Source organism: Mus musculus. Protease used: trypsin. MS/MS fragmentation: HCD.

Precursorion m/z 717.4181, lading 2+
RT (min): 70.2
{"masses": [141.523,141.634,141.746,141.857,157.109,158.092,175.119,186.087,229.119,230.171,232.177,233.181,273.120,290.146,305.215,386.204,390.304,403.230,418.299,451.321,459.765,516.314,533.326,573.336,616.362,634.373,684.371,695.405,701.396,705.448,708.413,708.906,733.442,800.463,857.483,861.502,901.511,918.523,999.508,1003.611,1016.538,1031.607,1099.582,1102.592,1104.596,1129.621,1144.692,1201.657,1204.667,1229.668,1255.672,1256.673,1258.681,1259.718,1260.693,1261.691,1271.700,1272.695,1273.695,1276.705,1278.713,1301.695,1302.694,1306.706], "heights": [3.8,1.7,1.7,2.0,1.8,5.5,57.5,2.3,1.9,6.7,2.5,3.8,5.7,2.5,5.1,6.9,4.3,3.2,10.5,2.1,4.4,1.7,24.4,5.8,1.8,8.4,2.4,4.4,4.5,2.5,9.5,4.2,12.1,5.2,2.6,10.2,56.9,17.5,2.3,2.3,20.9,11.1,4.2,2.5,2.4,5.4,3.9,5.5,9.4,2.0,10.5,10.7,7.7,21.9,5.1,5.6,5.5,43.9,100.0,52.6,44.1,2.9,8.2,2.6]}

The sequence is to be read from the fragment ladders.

The neutral mass of the precursor (m/z 717.4181, 2+) is 1432.822 Da.

y fragments, read from the C-terminus, starting with one water and one proton (19.018):
y1 175.119: +156.101 = R
y2 290.146: +115.027 = D
y3 403.230: +113.084 = L/I
y4 516.314: +113.084 = L/I
y5 573.336: +57.022 = G
y6 701.396: +128.060 = Q
y7 800.463: +99.067 = V
y8 901.511: +101.048 = T
y9 1016.538: +115.027 = D
Between the last y ion and the whole peptide (MH+): 417.29 = L/I with the terminal +304.21

b ladder from the N-terminus, baseline proton = 1.007:
b1 418.299: +417.292 = L/I with the terminal +304.21
b2 533.326: +115.027 = D
b3 634.373: +101.047 = T
b4 733.442: +99.069 = V
b5 861.502: +128.060 = Q
b6 918.523: +57.021 = G
b7 1031.607: +113.084 = L/I
b8 1144.692: +113.085 = L/I
b9 1259.718: +115.026 = D
Last b -> MH+ - H2O (whole peptide): 156.10 = R

The matched peptide is [TMTpro]-LDTVQGILDR, calculated mass 1432.821 Da. The mass differences alone cannot distinguish L from I.

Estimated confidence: 99%
Ions assigned: 157.109: y1-H2O; 158.092: y1-NH3; 175.119: y1; 186.087: int(QG); 229.119: int(LD); 273.120: y2-NH3; 290.146: y2; 305.215: tag ion; 386.204: y3-NH3; 390.304: a1; 403.230: y3; 418.299: b1; 516.314: y4; 533.326: b2; 573.336: y5; 616.362: b3-H2O; 634.373: b3; 684.371: y6-NH3; 701.396: y6; 705.448: a4; 708.413: precursor-H2O++; 708.906: precursor-NH3++; 733.442: b4; 800.463: y7; 861.502: b5; 901.511: y8; 918.523: b6; 999.508: y9-NH3; 1003.611: a7; 1016.538: y9; 1031.607: b7; 1144.692: b8; 1259.718: b9